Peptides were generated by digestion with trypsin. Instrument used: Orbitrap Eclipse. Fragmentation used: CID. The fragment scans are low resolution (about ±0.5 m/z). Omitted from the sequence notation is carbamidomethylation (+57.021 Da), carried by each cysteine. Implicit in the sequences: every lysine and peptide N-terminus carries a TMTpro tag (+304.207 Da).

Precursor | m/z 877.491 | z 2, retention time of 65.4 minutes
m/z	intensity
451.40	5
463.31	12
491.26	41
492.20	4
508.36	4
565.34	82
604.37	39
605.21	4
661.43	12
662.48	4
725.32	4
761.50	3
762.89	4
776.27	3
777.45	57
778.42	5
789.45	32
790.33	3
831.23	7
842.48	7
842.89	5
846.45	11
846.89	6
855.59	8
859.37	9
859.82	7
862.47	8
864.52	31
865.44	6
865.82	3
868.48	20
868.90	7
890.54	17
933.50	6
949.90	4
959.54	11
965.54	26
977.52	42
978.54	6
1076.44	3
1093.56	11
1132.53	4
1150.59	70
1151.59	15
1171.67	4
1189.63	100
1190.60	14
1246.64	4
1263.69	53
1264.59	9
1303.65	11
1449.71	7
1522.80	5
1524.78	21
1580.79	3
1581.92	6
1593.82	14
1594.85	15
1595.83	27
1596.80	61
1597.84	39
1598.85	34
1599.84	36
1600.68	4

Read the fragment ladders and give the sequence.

The precursor has m/z 877.491 and charge 2+, which gives a neutral mass of 1752.967 Da.

Start at 19.018 (water plus a proton) and follow the y series from the C-terminus:
y1 451.40: +432.38 = K(+304.21)
y2 508.36: +56.96 = G
y3 565.34: +56.98 = G
y5 777.45: +212.11 = a mass that would fit D + P, or L/I + V
y6 864.52: +87.07 = S
y7 965.54: +101.02 = T
y8 1093.56: +128.02 = Q
y9 1150.59: +57.03 = G
y10 1263.69: +113.10 = L/I
From the last y ion up to MH+: 490.28 = W with the terminal +304.21

From a start of one proton (1.007), the b ions read from the N-terminal end:
b1 491.26: +490.25 = W with the terminal +304.21
b2 604.37: +113.11 = L/I
b3 661.43: +57.06 = G
b4 789.45: +128.02 = Q
b5 890.54: +101.09 = T
b6 977.52: +86.98 = S
b8 1189.63: +212.11 = a mass that would fit D + P, or L/I + V
b 1303.65: +114.02 = perhaps N, or G + G
Remaining mass between the last b ion and MH+ - H2O: 432.31 = K(+304.21)

These singly charged ions give only part of the sequence: WLGQTS[gap 212.11]GGK. I and L are not distinguished.

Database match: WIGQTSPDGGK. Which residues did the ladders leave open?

Gap 212.11 -> PD (212.080)
Total: 1752.966 Da calculated, 1752.967 Da from the precursor.

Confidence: almost certain
Interpreted peaks: 451.40 = y1+ | 463.31 = a1+ | 491.26 = b1+ | 492.20 = b1+ iso1 | 508.36 = y2+ | 565.34 = y3+ | 604.37 = b2+ | 605.21 = b2+ iso1 | 661.43 = b3+ | 662.48 = b3+ iso1 | 761.50 = a4+ | 777.45 = y5+ | 778.42 = y5+ iso1 | 789.45 = b4+ | 790.33 = b4+ iso1 | 846.45 = y6-H2O+ | 862.47 = a5+ | 864.52 = y6+ | 865.44 = y6+ iso1 | 868.48 = p-H2O++ | 890.54 = b5+ | 959.54 = b6-H2O+ | 965.54 = y7+ | 977.52 = b6+ | 978.54 = b6+ iso1 | 1093.56 = y8+ | 1132.53 = y9-H2O+ | 1150.59 = y9+ | 1151.59 = y9+ iso1 | 1171.67 = b8-H2O+ | 1189.63 = b8+ | 1190.60 = b8+ iso1 | 1263.69 = y10+ | 1264.59 = y10+ iso1 | 1303.65 = b10+